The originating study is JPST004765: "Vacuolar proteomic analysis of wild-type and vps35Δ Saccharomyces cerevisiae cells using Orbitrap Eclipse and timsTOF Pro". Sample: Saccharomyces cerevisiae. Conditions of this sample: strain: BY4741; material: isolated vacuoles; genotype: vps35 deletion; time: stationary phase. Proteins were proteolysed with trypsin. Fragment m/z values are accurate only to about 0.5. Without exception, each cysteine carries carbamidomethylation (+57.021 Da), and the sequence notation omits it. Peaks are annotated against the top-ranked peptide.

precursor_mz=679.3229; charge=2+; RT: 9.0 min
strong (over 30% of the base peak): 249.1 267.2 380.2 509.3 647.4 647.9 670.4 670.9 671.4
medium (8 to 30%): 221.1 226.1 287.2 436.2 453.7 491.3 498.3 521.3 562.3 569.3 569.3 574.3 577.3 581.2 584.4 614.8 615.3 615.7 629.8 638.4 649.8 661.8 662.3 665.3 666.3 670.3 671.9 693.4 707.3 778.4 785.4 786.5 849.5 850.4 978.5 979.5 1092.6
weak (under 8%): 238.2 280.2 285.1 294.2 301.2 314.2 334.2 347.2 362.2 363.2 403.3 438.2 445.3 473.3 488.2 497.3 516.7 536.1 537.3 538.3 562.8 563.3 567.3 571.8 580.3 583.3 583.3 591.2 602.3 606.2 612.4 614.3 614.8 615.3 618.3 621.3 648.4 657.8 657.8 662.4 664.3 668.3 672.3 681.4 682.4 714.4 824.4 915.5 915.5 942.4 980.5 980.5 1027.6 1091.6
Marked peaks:
| m/z | ion |
|---|---|
| 294.2 | y2 +M(ox)K |
| 537.3 | y5 +EGG |
| 665.3 | y6 +Q |
| 778.4 | y7 +L |
| 849.5 | y8 +A |
| 978.5 | y9 +E |
| 1091.6 | y10 +L |
| 614.8 | y11++ +H |
| 267.2 | b2 +EH |
| 380.2 | b3 +L |
| 509.3 | b4 +E |
| 580.3 | b5 +A |
| 693.4 | b6 +L |
| 334.2 | y3-NH3 |
| 249.1 | b2-H2O |
| 362.2 | b3-H2O |
| 491.3 | b4-H2O |
| 562.3 | b5-H2O |
| 979.5 | a9 |
| 670.4 | p-H2O++ |
Candidate sequences:
#1 EHLEALQEGGM(ox)K	secure, 99%
Modified residues: oxidation on M11; Chemical formula: C56H92N16O21S; Protein match: Nucleus-vacuole junction protein 2 (NVJ2, Q06833); Residues: 534-545; Species: Saccharomyces cerevisiae; Measured neutral mass: 1356.631 Da